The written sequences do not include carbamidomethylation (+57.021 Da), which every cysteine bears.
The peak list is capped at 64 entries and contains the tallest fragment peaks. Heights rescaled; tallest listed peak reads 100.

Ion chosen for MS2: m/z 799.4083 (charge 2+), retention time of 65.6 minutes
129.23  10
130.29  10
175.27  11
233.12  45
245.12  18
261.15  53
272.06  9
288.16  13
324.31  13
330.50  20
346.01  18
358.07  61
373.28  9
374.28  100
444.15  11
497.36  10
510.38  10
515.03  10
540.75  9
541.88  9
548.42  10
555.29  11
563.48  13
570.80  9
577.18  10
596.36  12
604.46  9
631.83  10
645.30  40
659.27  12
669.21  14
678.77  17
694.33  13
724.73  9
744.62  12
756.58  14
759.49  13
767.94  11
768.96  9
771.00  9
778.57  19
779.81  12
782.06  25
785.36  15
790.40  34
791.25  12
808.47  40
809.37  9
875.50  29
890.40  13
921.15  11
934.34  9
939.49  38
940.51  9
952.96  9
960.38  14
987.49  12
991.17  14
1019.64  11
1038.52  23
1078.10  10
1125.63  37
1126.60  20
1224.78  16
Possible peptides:
1. M(+15.99)ILVSVMYPSGAGTR | 99%
Calculated mass: 1596.8004 Da
Precursor mass error: +1.0 ppm
Backbone bonds with an ion: 9 of 14
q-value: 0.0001
Neutral mass: 1596.802 Da
Order not shown by the fragments: M1-I2, S10-T14
Explained peaks: y1+ 175.27, a2+ 233.12, b2+ 261.15, b3+ 374.28, y6+ 548.42, y11++ 563.48, y7+ 645.30, y8+ 808.47, y8+ iso1 809.37, y9+ 939.49, y9+ iso1 940.51, y10+ 1038.52, y11+ 1125.63, y11+ iso1 1126.60, y12+ 1224.78

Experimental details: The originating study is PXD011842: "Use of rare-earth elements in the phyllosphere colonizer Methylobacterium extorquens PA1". The analysed material came from Methylorubrum extorquens PA1. Proteins were cut into peptides with trypsin. Data were collected with HCD fragmentation on Orbitrap Fusion. Fragment tolerance: 0.5 m/z.